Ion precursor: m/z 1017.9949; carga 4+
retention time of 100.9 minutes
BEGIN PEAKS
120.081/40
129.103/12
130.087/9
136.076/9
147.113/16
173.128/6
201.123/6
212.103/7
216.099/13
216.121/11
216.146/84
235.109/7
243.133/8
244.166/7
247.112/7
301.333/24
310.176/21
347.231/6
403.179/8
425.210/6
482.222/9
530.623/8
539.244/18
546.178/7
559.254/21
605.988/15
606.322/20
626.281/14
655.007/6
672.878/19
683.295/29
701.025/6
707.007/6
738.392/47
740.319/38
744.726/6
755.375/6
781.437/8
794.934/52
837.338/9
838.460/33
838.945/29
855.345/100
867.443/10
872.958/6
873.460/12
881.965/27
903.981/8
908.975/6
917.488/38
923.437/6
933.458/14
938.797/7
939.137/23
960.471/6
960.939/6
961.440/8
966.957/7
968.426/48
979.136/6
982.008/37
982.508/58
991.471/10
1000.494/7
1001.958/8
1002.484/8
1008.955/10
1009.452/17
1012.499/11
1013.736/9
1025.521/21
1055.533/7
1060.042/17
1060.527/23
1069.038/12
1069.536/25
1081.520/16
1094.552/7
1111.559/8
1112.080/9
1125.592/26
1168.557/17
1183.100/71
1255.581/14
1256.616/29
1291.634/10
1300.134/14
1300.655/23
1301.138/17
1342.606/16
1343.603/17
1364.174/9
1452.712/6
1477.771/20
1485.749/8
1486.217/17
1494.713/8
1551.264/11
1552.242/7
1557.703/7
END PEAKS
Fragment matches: y1 at 147.113 | y2 at 310.176 | y3 at 425.210 | y4 at 482.222 | y5 at 539.244 | y6 at 626.281 | y7 at 683.295 | y8 at 740.319 | y9 at 855.345 | y10 at 968.426 | y11 at 1081.520 | y12 at 1168.557 | y13 at 1255.581 | y14 at 1342.606 | y16 at 1557.703 | y19^2+ at 966.957 | b13^2+ at 672.878 | b14^2+ at 738.392 | b15^2+ at 794.934 | b16^2+ at 838.460 | b17^2+ at 881.965 | b18^2+ at 917.488 | b19^2+ at 982.008 | b19^3+ at 655.007 | b20^2+ at 1025.521 | b21^2+ at 1069.038 | b22^2+ at 1125.592 | b23^2+ at 1183.100 | b24^2+ at 1256.616 | b25^2+ at 1300.134 | b26^2+ at 1364.174 | b27^3+ at 938.797 | b29^2+ at 1494.713 | b30^2+ at 1551.264 | y1-H2O at 129.103 | y1-NH3 at 130.087 | y9-H2O at 837.338 | y20-NH3^2+ at 1001.958 | b17-H2O^2+ at 872.958 | b17-NH3^2+ at 873.460 | b18-NH3^2+ at 908.975 | b21-H2O^2+ at 1060.042 | b21-NH3^2+ at 1060.527 | b25-NH3^2+ at 1291.634 | b29-NH3^2+ at 1486.217 | a2 at 216.146 | prec-NH3^4+ at 1013.736 | LS-CO internal at 173.128 | LS internal at 201.123 | SQ internal at 216.099 | AY internal at 235.109 | SSLD internal at 403.179 | imm F at 120.081 | imm Y at 136.076 | b19^2+ isotope at 982.508 | b21^2+ isotope at 1069.536 | y14 isotope at 1343.603
Proposed peptide: RSALAPRLAYSSAMLSSAESSLDFSQSSSLLN[Deamidated]GGSGGDYK - 0.98
Modified residues: deamidation on N32; Monoisotopic mass: 4067.9382 Da; Precursor mass error: +3.0 ppm; Bond coverage: 27 of 39; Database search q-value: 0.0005; From protein: Neurofilament medium polypeptide (Nefm, P08553); Precursor neutral mass: 4067.950 Da

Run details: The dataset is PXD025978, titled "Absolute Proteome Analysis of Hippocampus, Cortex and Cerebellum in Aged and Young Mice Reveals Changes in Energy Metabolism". Material from Mus musculus was analysed. Brain regions lysed in SDS; MED FASP digestion with LysC then trypsin without cysteine alkylation; LC-MS/MS on Q Exactive HF; MaxQuant analysis with total protein approach quantification. Enzyme used for proteolysis: trypsin. The instrument in this experiment was Q Exactive HF; ions were fragmented by HCD.